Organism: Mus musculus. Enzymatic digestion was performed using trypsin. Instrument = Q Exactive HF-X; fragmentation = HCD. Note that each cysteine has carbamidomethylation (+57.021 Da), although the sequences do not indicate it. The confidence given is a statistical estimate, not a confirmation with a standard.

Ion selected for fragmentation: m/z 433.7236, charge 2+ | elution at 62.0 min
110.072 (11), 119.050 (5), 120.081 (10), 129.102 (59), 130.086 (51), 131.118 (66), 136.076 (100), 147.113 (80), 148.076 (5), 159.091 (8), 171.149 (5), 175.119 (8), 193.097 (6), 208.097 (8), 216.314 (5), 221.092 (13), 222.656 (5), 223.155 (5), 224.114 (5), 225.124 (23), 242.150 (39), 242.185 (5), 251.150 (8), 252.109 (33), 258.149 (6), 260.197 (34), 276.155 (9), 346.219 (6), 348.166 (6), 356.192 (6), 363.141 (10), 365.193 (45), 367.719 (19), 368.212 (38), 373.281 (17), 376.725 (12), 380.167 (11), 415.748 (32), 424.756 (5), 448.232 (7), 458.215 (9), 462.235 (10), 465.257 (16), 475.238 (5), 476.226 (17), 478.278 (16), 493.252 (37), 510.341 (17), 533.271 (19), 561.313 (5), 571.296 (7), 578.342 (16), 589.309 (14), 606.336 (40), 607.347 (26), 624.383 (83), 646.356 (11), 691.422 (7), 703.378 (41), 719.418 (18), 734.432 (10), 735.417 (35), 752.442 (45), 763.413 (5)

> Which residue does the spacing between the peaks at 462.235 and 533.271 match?
A residue mass of 71.037, that of alanine (A), matches the observed gap of 71.036.

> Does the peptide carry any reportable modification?
None.

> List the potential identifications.
YGLAWEK
Est. probability: 99%

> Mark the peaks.
mz,ion
129.102,y1-H2O
130.086,y1-NH3
136.076,imm(Y)
147.113,y1
159.091,imm(W)
193.097,a2
221.092,b2
242.150,internal GLA
276.155,y2
462.235,y3
533.271,y4
646.356,y5
703.378,y6

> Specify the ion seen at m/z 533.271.
Identity of m/z 533.271: y4 - the last 4 residues (AWEK), charge 1+.

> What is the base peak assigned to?
The peak at m/z 136.076 comes from imm(Y), that is, the immonium ion of tyrosine.

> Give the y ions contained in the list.
y1, y2, y3, y4, y5 and y6.